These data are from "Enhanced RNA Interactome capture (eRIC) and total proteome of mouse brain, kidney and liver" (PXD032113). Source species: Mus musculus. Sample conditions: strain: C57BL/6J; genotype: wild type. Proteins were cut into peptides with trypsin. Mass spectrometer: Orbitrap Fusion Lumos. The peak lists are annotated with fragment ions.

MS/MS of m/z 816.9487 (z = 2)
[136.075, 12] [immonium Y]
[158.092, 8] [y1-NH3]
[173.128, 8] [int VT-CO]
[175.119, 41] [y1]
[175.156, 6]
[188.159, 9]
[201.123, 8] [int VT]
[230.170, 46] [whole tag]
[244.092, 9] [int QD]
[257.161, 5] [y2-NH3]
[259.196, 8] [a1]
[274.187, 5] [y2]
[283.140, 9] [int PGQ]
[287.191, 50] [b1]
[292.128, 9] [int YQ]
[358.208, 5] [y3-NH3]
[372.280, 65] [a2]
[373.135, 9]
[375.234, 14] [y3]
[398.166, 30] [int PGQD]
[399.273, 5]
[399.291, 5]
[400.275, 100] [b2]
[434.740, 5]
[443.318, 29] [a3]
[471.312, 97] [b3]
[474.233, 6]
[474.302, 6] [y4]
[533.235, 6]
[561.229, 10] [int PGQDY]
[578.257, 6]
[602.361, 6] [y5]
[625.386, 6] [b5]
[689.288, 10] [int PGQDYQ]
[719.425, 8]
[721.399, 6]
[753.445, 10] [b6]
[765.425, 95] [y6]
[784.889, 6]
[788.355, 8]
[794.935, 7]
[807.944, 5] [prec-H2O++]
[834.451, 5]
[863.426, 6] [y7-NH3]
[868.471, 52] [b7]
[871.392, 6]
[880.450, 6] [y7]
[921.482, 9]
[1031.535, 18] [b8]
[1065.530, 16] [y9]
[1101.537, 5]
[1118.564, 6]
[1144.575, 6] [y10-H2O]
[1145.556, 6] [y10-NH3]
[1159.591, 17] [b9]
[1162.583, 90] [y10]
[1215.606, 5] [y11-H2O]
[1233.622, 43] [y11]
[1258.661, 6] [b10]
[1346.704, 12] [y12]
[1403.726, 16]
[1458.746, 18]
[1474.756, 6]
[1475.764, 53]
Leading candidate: (+229.16)-GLAPGQDYQVTVR [99%]
Elemental formula: C69[13C]4H118N19[15N]O22; Matched intensity: 82%; Backbone bonds with an ion: 12 of 12; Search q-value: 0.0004; Neutral mass: 1631.883 Da; Order not fixed by the main ion series: none